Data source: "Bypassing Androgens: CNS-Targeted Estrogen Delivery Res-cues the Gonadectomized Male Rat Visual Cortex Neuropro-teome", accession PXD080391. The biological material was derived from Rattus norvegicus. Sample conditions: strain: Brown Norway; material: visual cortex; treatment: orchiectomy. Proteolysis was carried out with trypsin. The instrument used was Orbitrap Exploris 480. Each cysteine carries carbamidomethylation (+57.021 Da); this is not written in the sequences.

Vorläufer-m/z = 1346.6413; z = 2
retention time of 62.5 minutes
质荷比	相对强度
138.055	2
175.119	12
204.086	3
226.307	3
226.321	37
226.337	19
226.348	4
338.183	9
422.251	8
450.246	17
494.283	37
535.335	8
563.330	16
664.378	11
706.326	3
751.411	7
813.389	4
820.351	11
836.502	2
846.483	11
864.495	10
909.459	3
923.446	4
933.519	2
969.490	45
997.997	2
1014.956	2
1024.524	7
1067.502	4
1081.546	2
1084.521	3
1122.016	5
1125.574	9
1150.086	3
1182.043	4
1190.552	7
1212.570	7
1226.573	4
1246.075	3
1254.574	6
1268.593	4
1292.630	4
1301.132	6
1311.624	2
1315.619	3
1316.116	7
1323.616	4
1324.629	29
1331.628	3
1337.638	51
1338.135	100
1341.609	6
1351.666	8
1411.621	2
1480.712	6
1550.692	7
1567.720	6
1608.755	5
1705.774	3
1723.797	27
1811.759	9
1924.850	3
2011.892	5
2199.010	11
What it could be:
1. ALGAHLTSICTPEEQDFVNDRYR: secure
Molecular formula: C115H178N34O39S
Calculated monoisotopic mass: 2691.2711 Da
Mass error: -1.1 ppm
Bond coverage: 16 of 22
Source protein: Brevican core protein (Bcan, P55068)
Protein positions: 694-716
Protein's organism: Rattus norvegicus
Observed mass: 2691.268 Da
Order not shown by the fragments: A1-L2, G3-A4, P12-E13, F17-D20
Explained peaks: 175.119 -> y1 +R, 338.183 -> y2 +Y, 494.283 -> y3 +R, 969.490 -> y7, 1084.521 -> y8 +D, 1212.570 -> y9 +Q, 1341.609 -> y10 +E, 1567.720 -> y12 +PE, 1014.956 -> y16++, 1122.016 -> y18++ +LT, 1190.552 -> y19++ +H, 1254.574 -> y21++ +GA, 450.246 -> b5, 563.330 -> b6 +L, 664.378 -> b7 +T, 751.411 -> b8 +S, 864.495 -> b9 +I, 1024.524 -> b10 +C, 1125.574 -> b11 +T, 1351.666 -> b13 +PE, 1480.712 -> b14 +E, 1608.755 -> b15 +Q, 1723.797 -> b16 +D, 2199.010 -> b20, 706.326 -> y5-NH3, 1067.502 -> y8-NH3, 1323.616 -> y10-H2O, 1550.692 -> y12-NH3, 1811.759 -> y14-NH3, 1924.850 -> y15-NH3, 2011.892 -> y16-NH3, 1182.043 -> y19-NH3++, 1246.075 -> y21-NH3++, 846.483 -> b9-H2O, 1705.774 -> b16-H2O, 422.251 -> a5, 535.335 -> a6, 836.502 -> a9, 1337.638 -> prec-H2O++, 1338.135 -> prec-NH3++